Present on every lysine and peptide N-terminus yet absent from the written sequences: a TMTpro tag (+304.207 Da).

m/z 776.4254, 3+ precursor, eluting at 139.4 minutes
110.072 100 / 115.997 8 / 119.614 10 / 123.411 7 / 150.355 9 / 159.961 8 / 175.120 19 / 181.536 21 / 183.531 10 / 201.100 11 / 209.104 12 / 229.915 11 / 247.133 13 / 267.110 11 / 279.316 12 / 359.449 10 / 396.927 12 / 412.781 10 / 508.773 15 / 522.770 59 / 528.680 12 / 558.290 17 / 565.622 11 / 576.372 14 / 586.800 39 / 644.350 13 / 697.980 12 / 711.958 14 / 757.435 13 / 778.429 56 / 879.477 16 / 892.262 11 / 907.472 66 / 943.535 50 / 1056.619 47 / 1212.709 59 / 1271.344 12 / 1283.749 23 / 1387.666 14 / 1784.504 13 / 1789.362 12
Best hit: GTLSDEHAGVISVLAQQAAR
Conf.: 0.99
Also possible: nothing close
PTMs: only the fixed ones
Formula: C93[13C]7H168N28[15N]2O33
Monoisotopic mass: 2326.2566 Da
Explained intensity: 69%
Bond coverage: 11 of 19
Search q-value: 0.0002
Taxon: Mus musculus
Order not fixed by the main ion series: G1-L3, S4-D5, S12-V13, A15-A19
Fragment assignments: 110.072 = imm H, 175.120 = y1, 209.104 = internal HA, 267.110 = internal EH, 522.770 = b7^2, 558.290 = b8^2, 576.372 = b3, 586.800 = b9^2, 644.350 = y6, 757.435 = y7, 778.429 = b5, 879.477 = a6, 907.472 = b6, 943.535 = y9, 1056.619 = y10, 1212.709 = y12, 1283.749 = y13

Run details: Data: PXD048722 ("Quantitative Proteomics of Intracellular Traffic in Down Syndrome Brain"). Species sampled: Mus musculus. The sample: strain: Ts65Dn x B6C3F1 offspring; material: cerebral cortex synaptic fraction; extract: Triton-insoluble synaptic fraction. Enzyme used for proteolysis: trypsin. These spectra were measured on Orbitrap Fusion.